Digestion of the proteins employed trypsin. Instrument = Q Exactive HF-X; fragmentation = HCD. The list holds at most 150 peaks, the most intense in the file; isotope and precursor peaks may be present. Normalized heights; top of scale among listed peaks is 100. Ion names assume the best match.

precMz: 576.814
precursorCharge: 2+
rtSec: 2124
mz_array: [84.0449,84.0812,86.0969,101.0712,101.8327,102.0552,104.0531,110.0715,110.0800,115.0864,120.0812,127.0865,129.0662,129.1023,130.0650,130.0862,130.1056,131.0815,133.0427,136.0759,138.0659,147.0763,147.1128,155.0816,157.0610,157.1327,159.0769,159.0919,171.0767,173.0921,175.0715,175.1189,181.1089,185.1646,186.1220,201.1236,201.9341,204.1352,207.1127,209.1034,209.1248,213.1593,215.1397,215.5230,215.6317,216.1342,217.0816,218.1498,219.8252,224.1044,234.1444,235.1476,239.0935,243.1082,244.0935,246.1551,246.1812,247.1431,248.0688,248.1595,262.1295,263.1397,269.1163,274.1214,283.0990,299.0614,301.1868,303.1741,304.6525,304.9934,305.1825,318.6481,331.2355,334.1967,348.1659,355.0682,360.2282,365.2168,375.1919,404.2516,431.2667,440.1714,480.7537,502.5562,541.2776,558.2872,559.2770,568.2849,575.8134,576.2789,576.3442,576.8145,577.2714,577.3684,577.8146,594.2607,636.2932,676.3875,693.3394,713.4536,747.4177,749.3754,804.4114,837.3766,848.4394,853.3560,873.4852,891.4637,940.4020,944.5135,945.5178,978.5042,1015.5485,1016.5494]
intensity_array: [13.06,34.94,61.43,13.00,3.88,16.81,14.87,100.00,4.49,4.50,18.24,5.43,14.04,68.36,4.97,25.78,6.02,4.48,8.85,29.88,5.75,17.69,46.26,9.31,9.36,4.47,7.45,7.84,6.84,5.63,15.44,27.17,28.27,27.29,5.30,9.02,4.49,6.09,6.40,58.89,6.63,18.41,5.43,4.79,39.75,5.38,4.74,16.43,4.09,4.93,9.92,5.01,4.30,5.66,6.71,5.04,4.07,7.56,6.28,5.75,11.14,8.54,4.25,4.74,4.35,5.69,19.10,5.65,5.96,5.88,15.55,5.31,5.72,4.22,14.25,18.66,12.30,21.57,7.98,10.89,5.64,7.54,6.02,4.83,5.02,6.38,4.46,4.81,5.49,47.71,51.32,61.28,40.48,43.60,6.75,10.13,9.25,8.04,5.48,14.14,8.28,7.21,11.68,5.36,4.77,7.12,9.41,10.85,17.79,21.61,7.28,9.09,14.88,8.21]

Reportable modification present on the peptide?
Yes, it carries carbamidomethylation on C4.

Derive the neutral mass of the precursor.
1151.613 Da [(m/z − 1.00728) × 2].

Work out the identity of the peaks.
{"110.07": "imm(H)", "129.10": "y1-H2O", "86.10": "imm(L/I)", "576.81": "precursor^2", "209.10": "b2", "147.11": "y1", "84.08": "imm(K-NH3)", "181.11": "a2", "130.09": "y1-NH3", "944.51": "y9", "1015.55": "y10", "713.45": "y7", "262.13": "b3-H2O", "404.25": "y4", "234.14": "y2", "873.49": "y8", "636.29": "b6", "133.04": "imm(C(cam))", "1016.55": "y10 iso1", "375.19": "b7^2", "440.17": "b4", "945.52": "y9 iso1", "749.38": "b7", "130.11": "y1-H2O iso1", "216.13": "y2-H2O", "318.65": "b6^2", "269.12": "b5^2"}

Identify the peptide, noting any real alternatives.
HAAC(+57.02)PVIIGSK
Est. probability: 0.99